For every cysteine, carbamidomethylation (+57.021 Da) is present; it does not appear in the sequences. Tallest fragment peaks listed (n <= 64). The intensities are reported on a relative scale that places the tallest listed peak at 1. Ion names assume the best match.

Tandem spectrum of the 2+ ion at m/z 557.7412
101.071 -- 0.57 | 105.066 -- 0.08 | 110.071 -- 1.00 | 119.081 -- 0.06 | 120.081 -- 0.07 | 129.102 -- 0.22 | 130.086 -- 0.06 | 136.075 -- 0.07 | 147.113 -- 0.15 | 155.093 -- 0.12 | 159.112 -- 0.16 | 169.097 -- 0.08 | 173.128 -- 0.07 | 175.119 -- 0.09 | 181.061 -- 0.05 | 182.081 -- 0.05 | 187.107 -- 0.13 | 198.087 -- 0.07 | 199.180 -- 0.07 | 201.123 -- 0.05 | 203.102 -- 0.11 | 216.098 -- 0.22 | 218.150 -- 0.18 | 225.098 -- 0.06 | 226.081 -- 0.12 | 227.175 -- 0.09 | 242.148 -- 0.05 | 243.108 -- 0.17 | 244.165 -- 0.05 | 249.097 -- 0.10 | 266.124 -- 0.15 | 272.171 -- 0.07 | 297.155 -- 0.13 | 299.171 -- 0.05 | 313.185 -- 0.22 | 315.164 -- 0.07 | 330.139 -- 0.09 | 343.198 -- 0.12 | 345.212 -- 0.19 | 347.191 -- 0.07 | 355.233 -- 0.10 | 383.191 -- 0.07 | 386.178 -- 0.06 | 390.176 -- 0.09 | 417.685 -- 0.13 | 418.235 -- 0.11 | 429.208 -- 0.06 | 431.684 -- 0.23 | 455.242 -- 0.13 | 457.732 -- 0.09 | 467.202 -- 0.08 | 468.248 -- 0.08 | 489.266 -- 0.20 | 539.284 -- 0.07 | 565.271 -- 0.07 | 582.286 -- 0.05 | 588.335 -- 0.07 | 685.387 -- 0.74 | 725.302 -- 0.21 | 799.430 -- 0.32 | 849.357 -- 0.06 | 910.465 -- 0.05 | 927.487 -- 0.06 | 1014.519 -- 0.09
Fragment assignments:
m/z 182.081: y1 +Y
m/z 390.176: y3 +HA
m/z 849.357: y7
m/z 266.124: b2 +HQ
m/z 565.271: b5 +ADI
m/z 725.302: b6 +C
m/z 431.684: b7^2 +H
m/z 467.202: b8^2 +A
m/z 249.097: b2-17
m/z 101.071: imm Q
m/z 110.071: imm H
m/z 136.075: imm Y
Shortlist: {"HQADICHAY": "tentative"}
Neutral mass: 1113.468 Da

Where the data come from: Sample: Arabidopsis thaliana. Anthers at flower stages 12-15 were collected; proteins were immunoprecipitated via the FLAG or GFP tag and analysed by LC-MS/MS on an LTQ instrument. Recorded for this sample: material: anthers; time: flower stage 12-15; genotype: QQS overexpression (35S:QQS-Flag); extract: anti-FLAG immunoprecipitation. The protease used was trypsin. Which instrument and fragmentation? LTQ and HCD.